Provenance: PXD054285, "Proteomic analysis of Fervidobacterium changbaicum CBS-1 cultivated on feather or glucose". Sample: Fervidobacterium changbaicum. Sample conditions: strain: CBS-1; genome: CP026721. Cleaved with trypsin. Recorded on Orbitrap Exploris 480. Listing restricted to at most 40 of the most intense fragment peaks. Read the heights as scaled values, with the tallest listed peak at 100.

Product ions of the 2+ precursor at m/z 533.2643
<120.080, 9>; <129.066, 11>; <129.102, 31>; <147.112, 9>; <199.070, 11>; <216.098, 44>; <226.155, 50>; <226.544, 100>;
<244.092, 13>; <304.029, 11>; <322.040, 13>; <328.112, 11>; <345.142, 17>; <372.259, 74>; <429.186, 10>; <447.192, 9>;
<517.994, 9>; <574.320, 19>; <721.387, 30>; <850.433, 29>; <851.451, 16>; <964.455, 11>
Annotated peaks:
- 147.112: y1
- 372.259: y3
- 574.320: y5
- 721.387: y6
- 850.433: y7
- 964.455: y8
- 216.098: b2
- 345.142: b3
- 129.102: y1-H2O
- 199.070: b2-NH3
- 328.112: b3-NH3
- 226.155: internal PK
- 244.092: internal NE
- 120.080: F immonium
Peptide call: TNEFSDPKK
P(correct): 99%
Runners-up: none
Modified residues: none
Chemical formula: C46H72N12O17
Calculated mass: 1064.5138 Da
Error: +0.2 ppm
Matched intensity: 67%
Cleavages seen: 6 of 8
Precursor neutral mass: 1064.514 Da